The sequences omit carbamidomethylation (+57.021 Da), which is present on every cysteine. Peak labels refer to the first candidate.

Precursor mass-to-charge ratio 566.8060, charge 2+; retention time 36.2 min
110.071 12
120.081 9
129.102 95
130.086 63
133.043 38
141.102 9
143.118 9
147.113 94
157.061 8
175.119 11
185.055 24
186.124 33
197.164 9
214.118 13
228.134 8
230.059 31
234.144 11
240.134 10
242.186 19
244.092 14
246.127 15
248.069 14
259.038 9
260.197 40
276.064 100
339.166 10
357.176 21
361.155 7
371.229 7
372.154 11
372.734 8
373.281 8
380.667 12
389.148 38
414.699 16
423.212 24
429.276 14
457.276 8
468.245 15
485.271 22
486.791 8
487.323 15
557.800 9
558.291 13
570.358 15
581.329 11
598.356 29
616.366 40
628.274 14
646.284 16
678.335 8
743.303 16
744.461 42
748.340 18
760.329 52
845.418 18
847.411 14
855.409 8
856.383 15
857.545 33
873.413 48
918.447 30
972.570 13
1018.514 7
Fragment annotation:
  147.113 y1 +K
  260.197 y2 +L
  373.281 y3 +L
  487.323 y4 +N
  616.366 y5 +E
  744.461 y6 +K
  372.734 y6^2
  857.545 y7 +L
  429.276 y7^2
  972.570 y8 +D
  486.791 y8^2
  276.064 b2 +CD
  389.148 b3 +L
  646.284 b5 +KE
  760.329 b6 +N
  380.667 b6^2
  873.413 b7 +L
  129.102 y1-18
  130.086 y1-17
  242.186 y2-18
  598.356 y5-18
  628.274 b5-18
  743.303 b6-17
  372.154 b6-17^2
  855.409 b7-18
  856.383 b7-17
  133.043 a1
  248.069 a2
  361.155 a3
  845.418 a7
  557.800 prec-18^2
  558.291 prec-17^2
  228.134 internal-NL
  244.092 internal-EN
  339.166 internal-ENL-18
  357.176 internal-ENL
  371.229 internal-LKE
  485.271 internal-LKEN
First choice: CDLKENLLK 99%
Calculated monoisotopic mass: 1131.5958 Da
Matched intensity: 73%
Protein's organism: Homo sapiens
Measured neutral mass: 1131.597 Da
Residues the ladder does not order: none

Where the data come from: Taxonomy: Homo sapiens. Sample details: clinical group: histologically normal; time: adult; material: platelets; extract: SDS-PAGE gel protein fractionation; method: gel fractionation, LTQ Orbitrap Elite; fraction: 08. Proteins were subjected to digestion with trypsin. Fragmentation by HCD.